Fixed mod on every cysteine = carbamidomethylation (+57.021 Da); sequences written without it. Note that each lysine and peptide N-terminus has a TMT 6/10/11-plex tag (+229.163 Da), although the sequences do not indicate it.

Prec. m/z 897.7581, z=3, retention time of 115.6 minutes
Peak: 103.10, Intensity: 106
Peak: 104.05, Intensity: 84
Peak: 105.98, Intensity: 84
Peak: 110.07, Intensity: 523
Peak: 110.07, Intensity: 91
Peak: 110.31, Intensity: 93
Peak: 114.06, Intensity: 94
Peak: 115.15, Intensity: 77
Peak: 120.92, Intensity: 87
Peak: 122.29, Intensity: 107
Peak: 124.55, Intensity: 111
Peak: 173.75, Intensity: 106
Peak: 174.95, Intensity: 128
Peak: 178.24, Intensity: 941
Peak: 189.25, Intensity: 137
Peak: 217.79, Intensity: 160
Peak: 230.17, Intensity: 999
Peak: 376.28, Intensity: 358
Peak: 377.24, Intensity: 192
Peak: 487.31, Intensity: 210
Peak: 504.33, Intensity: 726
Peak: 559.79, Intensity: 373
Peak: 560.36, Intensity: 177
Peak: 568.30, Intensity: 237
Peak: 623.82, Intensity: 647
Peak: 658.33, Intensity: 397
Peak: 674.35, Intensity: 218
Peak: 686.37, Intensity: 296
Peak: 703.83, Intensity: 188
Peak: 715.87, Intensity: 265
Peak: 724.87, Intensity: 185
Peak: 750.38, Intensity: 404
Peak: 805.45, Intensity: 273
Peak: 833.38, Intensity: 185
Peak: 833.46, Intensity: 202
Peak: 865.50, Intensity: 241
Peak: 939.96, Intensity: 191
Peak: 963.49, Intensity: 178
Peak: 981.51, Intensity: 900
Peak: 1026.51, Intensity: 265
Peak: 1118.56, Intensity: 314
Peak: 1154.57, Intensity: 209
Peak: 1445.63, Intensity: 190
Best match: FLSSSTEHQCMQEFMDQK
Match probability: 99%
Elemental formula: C109[13C]8H181N27[15N]2O37S3
Calculated monoisotopic mass: 2690.2544 Da
Intensity explained: 55%
Bonds covered: 9 of 17
Protein match: Histamine N-methyltransferase (HNMT, A0ABI7YUR2)
Location: 22-39
Observed mass: 2690.252 Da
Order not shown by the fragments: L2-E7, E13-D16
Peaks accounted for: 104.05 immonium M, 110.07 immonium H, 230.17 tag ion, 376.28 y1, 377.24 b1, 487.31 y2-NH3, 504.33 y2, 559.79 b8++, 623.82 b9++, 703.83 b10++, 833.38 b12++, 963.49 b7-H2O, 981.51 b7, 1026.51 y6, 1118.56 b8, 1154.57 y7, 1445.63 y9

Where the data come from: Species sampled: Felis catus. Sample conditions: material: kidney cortex. The protease used was trypsin. The experiment used Orbitrap Fusion Lumos as its mass spectrometer.